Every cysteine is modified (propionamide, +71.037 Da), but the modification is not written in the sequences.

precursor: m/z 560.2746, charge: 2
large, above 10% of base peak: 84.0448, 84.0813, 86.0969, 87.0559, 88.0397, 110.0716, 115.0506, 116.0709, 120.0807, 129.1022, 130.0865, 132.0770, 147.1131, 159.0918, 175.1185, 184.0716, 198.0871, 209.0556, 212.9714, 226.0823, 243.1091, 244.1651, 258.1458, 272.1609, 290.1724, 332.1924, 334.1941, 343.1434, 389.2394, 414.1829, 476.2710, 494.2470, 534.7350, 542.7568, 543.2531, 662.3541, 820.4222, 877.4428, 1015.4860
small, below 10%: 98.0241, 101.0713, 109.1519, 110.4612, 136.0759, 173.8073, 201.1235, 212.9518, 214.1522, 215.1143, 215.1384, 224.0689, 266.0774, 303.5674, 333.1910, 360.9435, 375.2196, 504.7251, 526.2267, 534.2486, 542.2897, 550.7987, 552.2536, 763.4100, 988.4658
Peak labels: 877.4428 -> y8, 226.0823 -> b2-NH3, 243.1091 -> b2, 87.0559 -> a1, 147.1131 -> y1, 476.2710 -> y4, 290.1724 -> y2, 129.1022 -> y1-H2O, 662.3541 -> y5, 272.1609 -> y2-H2O, 494.2470 -> y9-H2O 2+, 159.0918 -> immonium W, 820.4222 -> y7, 389.2394 -> y3, 130.0865 -> y1-NH3, 84.0448 -> immonium Q-NH3, 84.0813 -> immonium K-NH3, 115.0506 -> int(GG), 988.4658 -> y9-NH3, 101.0713 -> immonium Q, 215.1143 -> a2
Candidate sequences:
- NQGGTWSVE(me)K (90%)
Modifications: methylation on E9
Mass error: -0.9 ppm
Matched intensity: 49%
Measured neutral mass: 1118.535 Da
Residues the ladder does not order: N1-Q2, G4-T5

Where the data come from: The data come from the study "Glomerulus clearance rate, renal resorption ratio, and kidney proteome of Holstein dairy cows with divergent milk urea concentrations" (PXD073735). Derived from Bos taurus. Sample conditions: strain: German Holstein; material: kidney cortex and medulla; medium: total mixed ration, 15% crude protein. Proteins were proteolysed with trypsin. The mass spectrometer was Q Exactive HF.